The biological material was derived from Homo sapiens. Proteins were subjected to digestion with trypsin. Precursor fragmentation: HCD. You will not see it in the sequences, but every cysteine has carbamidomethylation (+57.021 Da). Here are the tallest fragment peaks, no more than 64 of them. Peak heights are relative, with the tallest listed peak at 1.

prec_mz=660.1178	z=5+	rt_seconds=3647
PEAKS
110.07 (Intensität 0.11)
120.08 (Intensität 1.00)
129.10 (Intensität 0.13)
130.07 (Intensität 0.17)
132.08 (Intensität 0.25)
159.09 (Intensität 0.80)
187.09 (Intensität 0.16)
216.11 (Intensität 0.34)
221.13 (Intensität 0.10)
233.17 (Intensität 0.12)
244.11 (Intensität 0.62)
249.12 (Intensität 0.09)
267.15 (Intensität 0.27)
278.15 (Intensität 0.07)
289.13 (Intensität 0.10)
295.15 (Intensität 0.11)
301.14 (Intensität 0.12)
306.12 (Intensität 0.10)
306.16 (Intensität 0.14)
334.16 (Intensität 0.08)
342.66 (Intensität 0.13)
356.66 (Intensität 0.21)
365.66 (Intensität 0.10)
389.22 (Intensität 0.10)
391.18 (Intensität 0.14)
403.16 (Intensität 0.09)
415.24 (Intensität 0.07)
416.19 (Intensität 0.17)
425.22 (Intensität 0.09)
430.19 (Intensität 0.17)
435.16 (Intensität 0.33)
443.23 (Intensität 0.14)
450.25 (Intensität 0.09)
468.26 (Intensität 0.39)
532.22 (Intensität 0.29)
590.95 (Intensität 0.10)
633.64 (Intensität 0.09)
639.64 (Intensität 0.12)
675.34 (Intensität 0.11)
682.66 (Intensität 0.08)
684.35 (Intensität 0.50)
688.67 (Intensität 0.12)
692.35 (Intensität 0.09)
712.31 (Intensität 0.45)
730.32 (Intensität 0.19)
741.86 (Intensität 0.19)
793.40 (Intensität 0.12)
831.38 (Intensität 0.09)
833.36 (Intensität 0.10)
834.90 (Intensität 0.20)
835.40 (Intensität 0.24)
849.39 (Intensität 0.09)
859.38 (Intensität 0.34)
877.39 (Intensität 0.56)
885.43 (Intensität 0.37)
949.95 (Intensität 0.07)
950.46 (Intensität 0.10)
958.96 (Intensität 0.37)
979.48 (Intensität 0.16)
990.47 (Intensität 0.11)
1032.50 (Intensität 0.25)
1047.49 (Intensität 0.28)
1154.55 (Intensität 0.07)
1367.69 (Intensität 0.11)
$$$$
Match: [Gln->pyro-Glu]-QGHEPPTFIGWFFTWDPYKWTSHPSHK
Match confidence: 99%
Lower-ranked matches: nothing close
Mods: cyclisation to pyroglutamate on the N-terminus | Calculated monoisotopic mass: 3295.5304 Da | Precursor mass error: +6.7 ppm | Share of listed intensity explained: 85% | Bond coverage: 17 of 26 | Source protein: Villin-like protein (VILL, O15195) | Organism: Homo sapiens
Assigned peaks: 110.07 is imm(H); 120.08 is imm(F); 129.10 is y1-H2O; 159.09 is imm(W); 216.11 is internal GW-CO; 221.13 is internal TF-CO; 244.11 is internal GW; 249.12 is internal TF; 267.15 is internal FF-CO; 295.15 is internal FF; 306.12 is b3; 306.16 is internal WF-CO; 334.16 is internal WF; 356.66 is b7-H2O++; 365.66 is b7++; 389.22 is internal PYK; 391.18 is internal GWF; 403.16 is internal TWD; 430.19 is b8-H2O++; 435.16 is b4; 443.23 is internal PPTF; 450.25 is y4-H2O; 468.26 is y4; 532.22 is b5; 639.64 is y15+++; 675.34 is y11-H2O++; 684.35 is y11++; 688.67 is y16+++; 692.35 is y6; 712.31 is b7-H2O; 730.32 is b7; 741.86 is y12++; 793.40 is y7; 834.90 is y13++; 835.40 is y13++ isotope; 849.39 is a8; 859.38 is b8-H2O; 877.39 is b8; 885.43 is y14++; 949.95 is y15-H2O++; 950.46 is y15-H2O++ isotope; 958.96 is y15++; 979.48 is y8; 990.47 is b9; 1032.50 is y16++; 1047.49 is b10; 1367.69 is y11